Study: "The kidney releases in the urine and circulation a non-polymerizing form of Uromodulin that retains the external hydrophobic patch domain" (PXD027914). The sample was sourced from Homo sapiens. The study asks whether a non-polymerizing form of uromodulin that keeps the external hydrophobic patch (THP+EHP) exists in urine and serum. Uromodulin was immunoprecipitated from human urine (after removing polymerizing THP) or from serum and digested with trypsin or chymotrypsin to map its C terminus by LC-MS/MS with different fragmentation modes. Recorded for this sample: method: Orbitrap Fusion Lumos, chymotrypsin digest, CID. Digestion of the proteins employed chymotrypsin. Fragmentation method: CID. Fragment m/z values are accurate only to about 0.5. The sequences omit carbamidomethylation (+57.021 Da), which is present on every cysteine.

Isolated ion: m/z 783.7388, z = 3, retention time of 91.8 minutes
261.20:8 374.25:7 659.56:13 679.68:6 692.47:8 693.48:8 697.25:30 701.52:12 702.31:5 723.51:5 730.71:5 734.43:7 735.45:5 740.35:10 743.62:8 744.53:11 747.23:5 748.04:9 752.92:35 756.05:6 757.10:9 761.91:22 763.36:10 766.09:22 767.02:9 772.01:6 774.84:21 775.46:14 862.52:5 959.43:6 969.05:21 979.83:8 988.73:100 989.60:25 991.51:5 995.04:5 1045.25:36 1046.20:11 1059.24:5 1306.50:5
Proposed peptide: FILPSEGKMQQVEN[Deamidated]GLSEKTL
Estimated confidence: fairly high, 85%
Next best: none close
Molecular formula: C103H169N25O35S | Calculated mass: 2348.1934 Da | Precursor mass error: +0.5 ppm | Cleavages seen: 8 of 20 | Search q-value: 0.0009 | Protein: Plasma serine protease inhibitor (SERPINA5, P05154) | Residues: 267-287 | Protein's organism: Homo sapiens
Matched peaks:
| m/z | ion |
|---|---|
| 261.20 | b2 |
| 374.25 | b3 |
| 659.56 | y18^3 |
| 697.25 | y19^3 |
| 740.35 | b20^3 |
| 744.53 | b13^2 or b7 |
| 747.23 | y7 |
| 862.52 | y8 |
| 979.83 | y18-H2O^2 or y18-NH3^2 |
| 988.73 | y18^2 |
| 991.51 | y9 |
| 995.04 | b18^2 |
| 1045.25 | y19^2 |
| 1059.24 | b19^2 |